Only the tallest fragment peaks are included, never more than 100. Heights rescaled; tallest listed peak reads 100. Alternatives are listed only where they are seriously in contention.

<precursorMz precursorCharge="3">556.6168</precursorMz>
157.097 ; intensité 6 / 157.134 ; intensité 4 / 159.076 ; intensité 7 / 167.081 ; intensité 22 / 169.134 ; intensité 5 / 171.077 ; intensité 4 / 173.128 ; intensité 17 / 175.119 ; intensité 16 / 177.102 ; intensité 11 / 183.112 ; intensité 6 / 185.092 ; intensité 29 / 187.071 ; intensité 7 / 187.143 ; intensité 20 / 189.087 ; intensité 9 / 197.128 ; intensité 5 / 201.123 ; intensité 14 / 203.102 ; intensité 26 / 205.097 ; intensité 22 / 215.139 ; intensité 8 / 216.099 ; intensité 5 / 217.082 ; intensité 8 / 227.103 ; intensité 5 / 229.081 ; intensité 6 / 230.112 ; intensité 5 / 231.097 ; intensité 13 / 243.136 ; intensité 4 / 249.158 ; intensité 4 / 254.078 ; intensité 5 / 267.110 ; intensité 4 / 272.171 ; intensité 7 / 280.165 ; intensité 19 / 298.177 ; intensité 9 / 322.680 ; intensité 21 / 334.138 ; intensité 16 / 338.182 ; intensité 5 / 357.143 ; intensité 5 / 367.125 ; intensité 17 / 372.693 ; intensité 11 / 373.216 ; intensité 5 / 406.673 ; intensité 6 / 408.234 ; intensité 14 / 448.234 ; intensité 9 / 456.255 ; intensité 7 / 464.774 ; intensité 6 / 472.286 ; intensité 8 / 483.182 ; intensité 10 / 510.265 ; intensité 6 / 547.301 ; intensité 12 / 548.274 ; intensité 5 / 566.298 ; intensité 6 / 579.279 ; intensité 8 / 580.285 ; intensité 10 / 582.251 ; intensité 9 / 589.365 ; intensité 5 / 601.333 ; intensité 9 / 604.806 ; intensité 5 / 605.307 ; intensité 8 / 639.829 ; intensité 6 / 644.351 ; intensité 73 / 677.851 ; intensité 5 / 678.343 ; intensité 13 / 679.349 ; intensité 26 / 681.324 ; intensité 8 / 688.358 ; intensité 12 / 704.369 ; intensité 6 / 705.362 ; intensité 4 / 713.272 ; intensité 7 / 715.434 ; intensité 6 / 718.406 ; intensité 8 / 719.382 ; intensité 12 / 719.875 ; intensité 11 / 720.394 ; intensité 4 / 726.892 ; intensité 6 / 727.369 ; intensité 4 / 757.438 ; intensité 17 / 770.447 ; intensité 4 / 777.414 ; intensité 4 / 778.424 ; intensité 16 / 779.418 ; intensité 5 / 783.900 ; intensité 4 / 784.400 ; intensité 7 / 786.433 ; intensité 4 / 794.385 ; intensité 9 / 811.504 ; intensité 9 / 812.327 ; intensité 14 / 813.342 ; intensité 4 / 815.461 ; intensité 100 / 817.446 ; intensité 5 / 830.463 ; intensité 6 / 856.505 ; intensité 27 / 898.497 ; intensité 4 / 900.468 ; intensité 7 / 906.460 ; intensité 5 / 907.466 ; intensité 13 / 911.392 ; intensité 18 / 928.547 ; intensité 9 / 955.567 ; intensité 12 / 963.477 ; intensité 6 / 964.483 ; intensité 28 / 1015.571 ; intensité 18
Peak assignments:
175.119  y1+ +R
448.234  y3+ +C[+57.0215]L
547.301  y4+ +V
644.351  y5+ +P
322.680  y5++
757.438  y6+ +I
856.505  y7+ +V
955.567  y8+ +V
719.382  y12++
783.900  y13++ +E
231.097  b2+ +TE
713.272  b6+
357.143  b6++
406.673  b7++ +V
203.102  a2+
483.182  internal-DTEH
784.400  y13++ 13C
Proposed peptide: TEDTEHVVIPVC[+57.0215]LR
How sure: 99%
Modifications: carbamidomethylation on C12
Formula: C71H118N20O24S
Calculated monoisotopic mass: 1666.8349 Da
Mass error: -3.8 ppm
Explained intensity: 25%
Bond coverage: 9 of 13
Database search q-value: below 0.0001
Neutral mass: 1666.829 Da
Residues whose order the peaks leave open: D3-H6, C12-L13

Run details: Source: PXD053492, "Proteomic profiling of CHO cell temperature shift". The biological material was derived from Cricetulus griseus. Sample conditions: strain: CHO-K1 (monoclonal antibody producing); material: cells; medium: SFM-II; treatment: temperature shift to 31 °C. The enzyme used for digestion was trypsin. Fragment spectra were generated by HCD and measured on Orbitrap Eclipse.